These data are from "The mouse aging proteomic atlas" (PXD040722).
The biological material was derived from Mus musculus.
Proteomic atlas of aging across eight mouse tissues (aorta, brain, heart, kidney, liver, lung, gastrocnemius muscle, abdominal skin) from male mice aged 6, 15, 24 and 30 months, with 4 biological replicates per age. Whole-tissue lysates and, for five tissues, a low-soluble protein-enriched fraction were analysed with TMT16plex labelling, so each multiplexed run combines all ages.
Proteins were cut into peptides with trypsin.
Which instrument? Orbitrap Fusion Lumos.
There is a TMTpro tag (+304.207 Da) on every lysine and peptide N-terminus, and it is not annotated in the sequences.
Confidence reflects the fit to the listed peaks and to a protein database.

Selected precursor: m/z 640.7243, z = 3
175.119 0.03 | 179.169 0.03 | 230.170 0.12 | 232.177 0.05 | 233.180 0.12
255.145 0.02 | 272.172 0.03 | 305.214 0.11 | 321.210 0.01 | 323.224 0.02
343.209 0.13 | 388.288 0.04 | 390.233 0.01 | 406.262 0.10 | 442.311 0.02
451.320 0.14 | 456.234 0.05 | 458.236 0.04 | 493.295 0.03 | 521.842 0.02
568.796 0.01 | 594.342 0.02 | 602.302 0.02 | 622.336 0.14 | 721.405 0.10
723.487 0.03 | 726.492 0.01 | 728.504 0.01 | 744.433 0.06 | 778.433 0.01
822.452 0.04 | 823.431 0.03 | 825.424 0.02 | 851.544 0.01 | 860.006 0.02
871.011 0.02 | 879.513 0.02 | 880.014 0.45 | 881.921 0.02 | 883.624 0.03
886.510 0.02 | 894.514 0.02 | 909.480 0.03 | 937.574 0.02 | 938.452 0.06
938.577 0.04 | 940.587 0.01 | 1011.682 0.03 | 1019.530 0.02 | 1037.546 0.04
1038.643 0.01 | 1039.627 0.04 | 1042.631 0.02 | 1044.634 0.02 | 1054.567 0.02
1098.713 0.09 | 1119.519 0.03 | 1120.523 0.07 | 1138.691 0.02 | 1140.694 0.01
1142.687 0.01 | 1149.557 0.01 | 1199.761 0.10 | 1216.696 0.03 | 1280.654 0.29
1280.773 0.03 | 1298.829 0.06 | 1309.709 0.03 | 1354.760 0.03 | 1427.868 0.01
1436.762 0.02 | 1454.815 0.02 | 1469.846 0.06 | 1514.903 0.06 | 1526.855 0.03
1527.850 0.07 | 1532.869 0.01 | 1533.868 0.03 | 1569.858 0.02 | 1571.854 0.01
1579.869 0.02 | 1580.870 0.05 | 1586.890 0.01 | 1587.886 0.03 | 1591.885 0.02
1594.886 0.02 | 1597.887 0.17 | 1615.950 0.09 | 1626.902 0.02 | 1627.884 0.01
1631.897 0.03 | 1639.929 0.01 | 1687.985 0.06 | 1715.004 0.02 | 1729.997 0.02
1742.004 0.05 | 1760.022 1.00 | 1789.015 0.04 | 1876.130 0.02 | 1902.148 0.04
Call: TSEVTSQKK
Certainty: secure
Calculated monoisotopic mass: 1919.1509 Da | Precursor error: +0.1 ppm | Explained intensity: 22% | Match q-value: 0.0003 | Protein match: Titin (Ttn, A2ASS6) | Location: 34746-34754 | Species: Mus musculus | Precursor neutral mass: 1919.151 Da
Fragment annotation: {"y1+": 451.320, "y2+": 883.624, "y2++": 442.311, "y3+": 1011.682, "y4+": 1098.713, "y5+": 1199.761, "y6+": 1298.829, "y7+": 1427.868, "y8+": 1514.903, "b1+": 406.262, "b2+": 493.295, "b3+": 622.336, "b4+": 721.405, "b5+": 822.452, "b6+": 909.480, "b7+": 1037.546, "b8+": 1469.846, "b7-H2O+": 1019.530, "a3+": 594.342, "whole tag": 305.214}